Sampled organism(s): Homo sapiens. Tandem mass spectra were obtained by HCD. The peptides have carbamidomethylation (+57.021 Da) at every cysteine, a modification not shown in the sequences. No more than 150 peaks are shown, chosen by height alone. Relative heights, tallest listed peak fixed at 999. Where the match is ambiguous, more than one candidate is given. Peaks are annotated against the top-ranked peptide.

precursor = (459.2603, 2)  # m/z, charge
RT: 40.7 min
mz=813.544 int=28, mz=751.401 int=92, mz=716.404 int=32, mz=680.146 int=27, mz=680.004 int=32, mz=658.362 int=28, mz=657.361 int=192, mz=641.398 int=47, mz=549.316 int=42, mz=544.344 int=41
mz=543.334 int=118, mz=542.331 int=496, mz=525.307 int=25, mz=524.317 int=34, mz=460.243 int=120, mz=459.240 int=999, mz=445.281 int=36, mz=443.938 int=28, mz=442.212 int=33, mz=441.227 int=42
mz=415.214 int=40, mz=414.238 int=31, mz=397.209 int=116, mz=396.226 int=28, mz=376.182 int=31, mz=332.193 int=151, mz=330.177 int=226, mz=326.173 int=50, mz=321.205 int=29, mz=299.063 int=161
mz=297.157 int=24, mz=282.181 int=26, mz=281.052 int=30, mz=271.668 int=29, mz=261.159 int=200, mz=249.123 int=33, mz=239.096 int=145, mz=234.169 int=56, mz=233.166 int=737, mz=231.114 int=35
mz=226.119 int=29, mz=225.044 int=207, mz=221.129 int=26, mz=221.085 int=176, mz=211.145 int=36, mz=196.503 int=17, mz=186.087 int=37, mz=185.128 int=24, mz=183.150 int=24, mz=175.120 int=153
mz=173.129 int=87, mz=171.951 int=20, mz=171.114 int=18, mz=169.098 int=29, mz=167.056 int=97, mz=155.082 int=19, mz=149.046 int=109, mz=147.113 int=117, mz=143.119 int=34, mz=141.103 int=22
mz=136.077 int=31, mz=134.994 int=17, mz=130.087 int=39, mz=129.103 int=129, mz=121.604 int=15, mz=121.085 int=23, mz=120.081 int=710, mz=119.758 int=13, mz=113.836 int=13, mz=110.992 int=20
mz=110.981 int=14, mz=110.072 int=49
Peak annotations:
ion	m/z
a2	233.166
imm. F	120.081
y5	542.331
b2	261.159
b6	657.361
y3	332.193
y1-H2O	129.103
y5 13C	543.334
y1	147.113
int(DPLA)	397.209
a2 13C	234.169
int(IDP)	326.173
y1-NH3	130.087
int(AN)	186.087
int(PL)	211.145
y4	445.281
b3	376.182
y5++	271.668
b6 13C	658.362
int(PLAN)	396.226
int(PLA)	282.181
y5-NH3	525.307
int(PL-CO)	183.150
int(LA)	185.128
imm. F 13C	121.085
Top hit: FIDPLANK
Certainty: 0.99
Alternative assignments: none
Modifications: none
Molecular formula: C43H68N10O12
Calculated mass: 916.5018 Da
Error: +4.6 ppm
Intensity explained: 49%
Backbone bonds with an ion: 6 of 7
Observed mass: 916.506 Da
Residues whose order the peaks leave open: F1-I2